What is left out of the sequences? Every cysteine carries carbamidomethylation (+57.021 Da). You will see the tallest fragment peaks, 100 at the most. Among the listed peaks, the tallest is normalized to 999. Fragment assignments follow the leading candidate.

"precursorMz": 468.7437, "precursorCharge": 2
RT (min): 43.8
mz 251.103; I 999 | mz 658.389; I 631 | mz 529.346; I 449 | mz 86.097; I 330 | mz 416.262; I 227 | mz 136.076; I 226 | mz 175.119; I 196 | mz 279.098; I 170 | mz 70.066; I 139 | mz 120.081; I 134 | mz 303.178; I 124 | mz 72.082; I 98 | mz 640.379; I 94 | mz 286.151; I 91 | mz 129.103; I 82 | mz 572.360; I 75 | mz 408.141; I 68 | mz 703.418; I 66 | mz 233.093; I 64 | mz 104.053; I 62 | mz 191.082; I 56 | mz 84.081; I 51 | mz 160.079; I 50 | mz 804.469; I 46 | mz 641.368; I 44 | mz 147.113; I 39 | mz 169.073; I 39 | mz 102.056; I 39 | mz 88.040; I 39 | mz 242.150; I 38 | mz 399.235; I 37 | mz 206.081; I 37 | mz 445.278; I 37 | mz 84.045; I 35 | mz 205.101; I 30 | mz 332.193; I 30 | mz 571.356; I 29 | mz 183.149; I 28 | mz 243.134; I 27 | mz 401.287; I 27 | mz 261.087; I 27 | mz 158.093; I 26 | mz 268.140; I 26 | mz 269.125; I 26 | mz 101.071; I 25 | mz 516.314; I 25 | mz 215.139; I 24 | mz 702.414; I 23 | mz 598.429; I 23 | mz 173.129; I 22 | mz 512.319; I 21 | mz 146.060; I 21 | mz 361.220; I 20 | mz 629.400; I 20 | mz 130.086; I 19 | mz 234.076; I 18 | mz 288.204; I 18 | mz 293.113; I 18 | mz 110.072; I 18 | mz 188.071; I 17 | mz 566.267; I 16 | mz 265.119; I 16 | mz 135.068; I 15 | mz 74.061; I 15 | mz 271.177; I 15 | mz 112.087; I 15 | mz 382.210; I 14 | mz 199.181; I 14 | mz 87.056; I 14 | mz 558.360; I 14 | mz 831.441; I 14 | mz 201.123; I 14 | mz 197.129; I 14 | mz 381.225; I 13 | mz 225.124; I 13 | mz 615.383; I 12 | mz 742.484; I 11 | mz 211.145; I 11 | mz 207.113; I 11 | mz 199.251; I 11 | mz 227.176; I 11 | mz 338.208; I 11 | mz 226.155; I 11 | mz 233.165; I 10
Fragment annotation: {"imm. E-H2O": 84.05, "imm. L/I": 86.10, "a1": 88.04, "imm. Q": 101.07, "imm. E": 102.06, "imm. R-NH3": 112.09, "imm. Y": 136.08, "y1-NH3": 158.09, "y1": 175.12, "int. LL-CO": 199.18, "int. EL-CO": 215.14, "int. EL-H2O": 225.12, "int. LL": 227.18, "int. LQ": 242.15, "int. EL": 243.13, "a2": 251.10, "b2-H2O": 261.09, "int. YE-CO": 265.12, "b2": 279.10, "y2-NH3": 286.15, "int. YE": 293.11, "y2": 303.18, "y3-NH3": 399.24, "b3": 408.14, "y3": 416.26, "y4-NH3": 512.32, "y4": 529.35, "y5-H2O": 640.38, "y5-NH3": 641.37, "y5": 658.39}
Top hit: DYELLQR (99%)
Modified residues: none | Matched intensity: 70% | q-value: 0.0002 | Stretches of unproven order: D1-Y2
Probable second peptide in the scan: NPPKPMIAIIGGAK (3+, m/z 469.61): y1 147.11, y4 332.19, y5 445.28, y6 558.36, y7 629.40, y8 742.48

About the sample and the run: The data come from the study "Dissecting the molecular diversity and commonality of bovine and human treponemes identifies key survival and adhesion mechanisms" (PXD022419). Experimental condition: organism: Treponema phagedenis; material: cell pellet. Protein cleavage by trypsin. Source instrument: Q Exactive.